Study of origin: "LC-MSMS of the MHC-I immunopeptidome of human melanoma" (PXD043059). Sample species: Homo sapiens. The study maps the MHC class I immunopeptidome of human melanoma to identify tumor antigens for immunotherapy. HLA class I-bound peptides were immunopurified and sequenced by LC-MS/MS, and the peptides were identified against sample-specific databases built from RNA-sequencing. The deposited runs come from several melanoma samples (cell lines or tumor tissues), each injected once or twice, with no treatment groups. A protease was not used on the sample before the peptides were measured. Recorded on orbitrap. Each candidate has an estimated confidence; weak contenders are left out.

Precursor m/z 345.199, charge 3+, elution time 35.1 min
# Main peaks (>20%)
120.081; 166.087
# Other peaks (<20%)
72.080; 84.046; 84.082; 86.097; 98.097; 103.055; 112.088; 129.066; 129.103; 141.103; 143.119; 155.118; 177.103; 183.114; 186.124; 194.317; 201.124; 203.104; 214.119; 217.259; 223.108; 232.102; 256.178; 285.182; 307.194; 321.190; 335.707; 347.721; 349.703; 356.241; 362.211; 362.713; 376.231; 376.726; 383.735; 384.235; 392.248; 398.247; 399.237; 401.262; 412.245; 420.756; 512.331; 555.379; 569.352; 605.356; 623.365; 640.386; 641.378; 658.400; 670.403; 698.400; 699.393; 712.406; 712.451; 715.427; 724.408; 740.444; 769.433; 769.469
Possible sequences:
1. RVQKEVAGF	high
Modified residues: none
Monoisotopic mass: 1032.5716 Da
Intensity explained: 63%
Bond coverage: 7 of 8
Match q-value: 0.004
Species: Homo sapiens
What each peak is:
ion	m/z
imm(V)	72.080
imm(E-H2O)	84.046
imm(K-NH3)	84.082
imm(R-NH3)	112.088
imm(F)	120.081
int. AG	129.066
y1	166.087
y2	223.108
b2	256.178
b5^2+	321.190
a3	356.241
b6-NH3^2+	362.211
b3	384.235
b4	512.331
b5-H2O	623.365
b5	641.378
a6	712.451
b6	740.444